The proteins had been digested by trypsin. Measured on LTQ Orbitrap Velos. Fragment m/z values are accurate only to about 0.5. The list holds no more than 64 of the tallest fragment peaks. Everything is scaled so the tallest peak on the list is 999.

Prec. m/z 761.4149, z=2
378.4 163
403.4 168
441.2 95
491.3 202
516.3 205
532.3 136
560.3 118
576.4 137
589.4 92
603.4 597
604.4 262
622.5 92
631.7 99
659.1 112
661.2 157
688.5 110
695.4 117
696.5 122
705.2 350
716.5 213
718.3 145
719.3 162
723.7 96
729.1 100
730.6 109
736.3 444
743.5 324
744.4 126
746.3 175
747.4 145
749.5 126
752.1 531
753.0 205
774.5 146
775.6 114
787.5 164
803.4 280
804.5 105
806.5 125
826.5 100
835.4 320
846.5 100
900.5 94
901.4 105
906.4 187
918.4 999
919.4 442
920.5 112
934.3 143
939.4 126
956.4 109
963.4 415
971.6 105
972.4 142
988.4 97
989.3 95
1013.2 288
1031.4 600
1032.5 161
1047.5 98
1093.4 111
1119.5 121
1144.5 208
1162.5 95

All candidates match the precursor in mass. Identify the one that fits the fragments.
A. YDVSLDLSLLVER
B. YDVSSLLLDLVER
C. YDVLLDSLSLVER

C; YDVLLDSLSLVER. Count of matched b and y ions: 8 for A, 8 for B and 14 for C.

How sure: 0.99
Labelled peaks: 516.3 y4, 603.4 y5, 716.5 y6, 803.4 y7, 918.4 y8, 1031.4 y9, 1144.5 y10, 622.5 y11 2+, 491.3 b4, 719.3 b6, 806.5 b7, 1119.5 b10, 988.4 b9-H2O, 576.4 a5, 901.4 b8-H2O or y8-NH3, 752.1 parent-H2O 2+, 804.5 y7 M+1, 1032.5 y9 M+1